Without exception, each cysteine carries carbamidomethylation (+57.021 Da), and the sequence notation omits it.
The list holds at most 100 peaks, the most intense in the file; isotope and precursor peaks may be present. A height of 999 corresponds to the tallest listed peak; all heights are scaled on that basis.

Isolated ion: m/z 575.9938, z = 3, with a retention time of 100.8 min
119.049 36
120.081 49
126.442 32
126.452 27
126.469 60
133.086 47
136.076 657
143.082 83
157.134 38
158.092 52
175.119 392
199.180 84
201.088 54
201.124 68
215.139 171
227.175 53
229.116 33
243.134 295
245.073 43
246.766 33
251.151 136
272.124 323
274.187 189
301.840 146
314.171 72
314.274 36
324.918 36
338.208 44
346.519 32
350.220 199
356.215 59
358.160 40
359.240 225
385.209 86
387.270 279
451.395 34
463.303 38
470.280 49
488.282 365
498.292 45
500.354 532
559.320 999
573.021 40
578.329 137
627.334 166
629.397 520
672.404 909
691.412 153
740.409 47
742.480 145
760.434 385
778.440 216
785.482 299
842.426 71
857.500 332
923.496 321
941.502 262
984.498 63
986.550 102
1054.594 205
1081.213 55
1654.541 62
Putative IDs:
1. AAEILELEDLEILVR (very high)
Mods: none | Formula: C77H132N18O26 | Monoisotopic mass: 1724.9560 Da | Precursor mass error: +2.1 ppm | Explained intensity: 32% | Backbone bonds with an ion: 13 of 14 | Species: Sordaria macrospora | Stretches of unproven order: none
Annotation:
ion	m/z
y_1	175.12
y_2	274.19
y_3	387.27
y_4	500.35
y_5	629.40
y_6	742.48
y_7	857.50
y_8	986.55
b_2	143.08
b_3	272.12
b_4	385.21
b_5	498.29
b_6	627.33
y_1-NH3	158.09
internal AEI	314.17
internal EIL-H2O	338.21
internal EIL	356.22
internal LED	358.16
Probably mixed in: LHVLDLSYLLAEAIR (3+, m/z 576.00): b_2 251.15, b_3 350.22, y_3 359.24, b_4 463.30, y_4 488.28, y_5 559.32, b_5 578.33, y_6 672.40, b_6 691.41, b_7 778.44, y_7 785.48, b_8 941.50, b_9 1054.59

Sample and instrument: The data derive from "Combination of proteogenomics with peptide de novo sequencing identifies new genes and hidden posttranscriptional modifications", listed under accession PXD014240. The sample was obtained from Sordaria macrospora. Sample conditions: strain: R19027 (wild type); genotype: wild type; genome: PRJNA391581; material: mycelium; time: 7 days; medium: BMM liquid medium; method: trypsin digestion, pH 8. Proteolytic enzyme: trypsin.